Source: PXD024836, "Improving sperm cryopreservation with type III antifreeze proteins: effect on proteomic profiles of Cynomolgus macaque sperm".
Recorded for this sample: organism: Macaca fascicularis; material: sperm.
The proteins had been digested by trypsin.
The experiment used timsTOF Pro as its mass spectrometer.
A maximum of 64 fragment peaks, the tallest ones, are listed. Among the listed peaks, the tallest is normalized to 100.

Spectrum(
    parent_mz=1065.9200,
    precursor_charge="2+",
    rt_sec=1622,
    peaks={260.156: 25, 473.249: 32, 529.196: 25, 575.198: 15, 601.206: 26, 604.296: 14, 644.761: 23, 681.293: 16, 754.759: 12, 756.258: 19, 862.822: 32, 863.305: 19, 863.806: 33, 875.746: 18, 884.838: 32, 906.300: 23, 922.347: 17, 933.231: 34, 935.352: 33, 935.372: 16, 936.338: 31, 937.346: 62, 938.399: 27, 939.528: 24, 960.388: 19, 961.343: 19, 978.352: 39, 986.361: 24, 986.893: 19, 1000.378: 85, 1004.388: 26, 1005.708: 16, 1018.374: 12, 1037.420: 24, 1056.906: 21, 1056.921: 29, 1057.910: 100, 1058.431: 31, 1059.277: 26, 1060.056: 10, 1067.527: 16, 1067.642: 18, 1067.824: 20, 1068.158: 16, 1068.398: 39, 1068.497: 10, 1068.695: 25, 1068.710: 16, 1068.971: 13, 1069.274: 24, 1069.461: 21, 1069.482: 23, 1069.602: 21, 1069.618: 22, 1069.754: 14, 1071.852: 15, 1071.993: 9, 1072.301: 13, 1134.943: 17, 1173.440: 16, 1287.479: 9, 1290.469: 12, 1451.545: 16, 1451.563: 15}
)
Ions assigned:
260.156: y2 +QL
681.293: y5 +C(+57.02)NF
922.347: b7
1173.440: b9 +NH
1287.479: b10 +N
862.822: b13^2 +YC(+57.02)N
936.338: b14^2 +F
1000.378: b15^2 +Q
1018.374: b8-18
1056.921: prec-18^2
Ranking:
1. TYVHTC(+57.02)C(+57.02)NHNYC(+57.02)NFQL (confidence 90%)
Modifications: carbamidomethylation on C6, carbamidomethylation on C7 and carbamidomethylation on C12
Calculated monoisotopic mass: 2129.8506 Da
Error: -11.8 ppm
Intensity explained: 18%